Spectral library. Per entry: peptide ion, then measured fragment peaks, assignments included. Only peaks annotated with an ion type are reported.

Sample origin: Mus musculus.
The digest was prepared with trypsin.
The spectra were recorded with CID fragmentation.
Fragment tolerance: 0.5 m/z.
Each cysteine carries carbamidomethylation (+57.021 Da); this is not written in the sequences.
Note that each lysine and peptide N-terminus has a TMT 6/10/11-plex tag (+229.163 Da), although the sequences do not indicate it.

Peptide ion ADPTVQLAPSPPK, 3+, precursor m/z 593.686
285.75 165 y(3)++
376.25 32 y(1)+
377.77 470 y(5)++
413.23 40 y(6)++
421.12 23 b(6)++
473.33 29 y(2)+
477.78 252 b(7)++
513.34 999 b(8)++ or b(3)+
570.27 85 y(3)+
571.39 39 y(3)+ isotope
587.68 182 precursor-H2O+++
605.37 33 b(10)++
713.22 23 b(5)+
754.27 464 y(5)+
755.42 68 y(5)+ isotope
1025.43 230 b(8)+
1026.60 49 b(8)+ isotope
Match confidence: almost certain, 99%